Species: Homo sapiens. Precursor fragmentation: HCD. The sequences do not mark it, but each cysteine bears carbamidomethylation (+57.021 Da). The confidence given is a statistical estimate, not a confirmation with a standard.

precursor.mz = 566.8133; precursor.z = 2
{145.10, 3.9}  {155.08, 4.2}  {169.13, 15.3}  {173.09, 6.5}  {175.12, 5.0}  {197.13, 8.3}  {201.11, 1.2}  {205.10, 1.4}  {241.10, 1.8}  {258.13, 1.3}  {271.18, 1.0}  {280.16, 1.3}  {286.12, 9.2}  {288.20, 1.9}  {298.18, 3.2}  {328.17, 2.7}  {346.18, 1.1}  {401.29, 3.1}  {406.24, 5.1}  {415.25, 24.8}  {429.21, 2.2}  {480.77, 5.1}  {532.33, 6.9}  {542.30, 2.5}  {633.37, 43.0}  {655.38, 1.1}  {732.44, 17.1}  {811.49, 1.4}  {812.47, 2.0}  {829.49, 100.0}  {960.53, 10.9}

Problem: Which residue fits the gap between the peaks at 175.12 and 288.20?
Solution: For a gap of 113.08, the match is leucine or isoleucine (L/I), with residue mass 113.08.

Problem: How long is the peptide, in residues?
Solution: The peptide is 10 residues long.

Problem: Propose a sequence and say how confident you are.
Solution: ATMPVTMLIR [near certain]

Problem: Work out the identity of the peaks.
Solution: 145.10 = a2+, 155.08 = b2-H2O+, 169.13 = internal PV-CO, 173.09 = b2+, 175.12 = y1+, 197.13 = internal PV, 271.18 = y2-NH3+, 280.16 = internal PVT-H2O, 286.12 = b3-H2O+, 288.20 = y2+, 298.18 = internal PVT, 328.17 = internal MPV, 346.18 = internal TML, 401.29 = y3+, 406.24 = y7-H2O++, 415.25 = y7++, 429.21 = internal TMPV, 480.77 = y8++, 532.33 = y4+, 542.30 = internal PVTML, 633.37 = y5+, 655.38 = internal PVTMLI, 732.44 = y6+, 811.49 = y7-H2O+, 812.47 = y7-NH3+, 829.49 = y7+, 960.53 = y8+

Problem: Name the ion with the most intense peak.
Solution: The ion y7+ accounts for m/z 829.49: the last 7 residues (PVTMLIR), charge 1+.

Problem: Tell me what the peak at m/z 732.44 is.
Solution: mz=732.44; ion=y6+; description=the last 6 residues (VTMLIR), charge 1+

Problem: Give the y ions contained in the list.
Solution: y1, y2, y3, y4, y5, y6, y7 and y8.

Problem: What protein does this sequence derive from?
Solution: Nuclear pore complex protein Nup50 (NUP50, Q9UKX7), residues 439 to 448.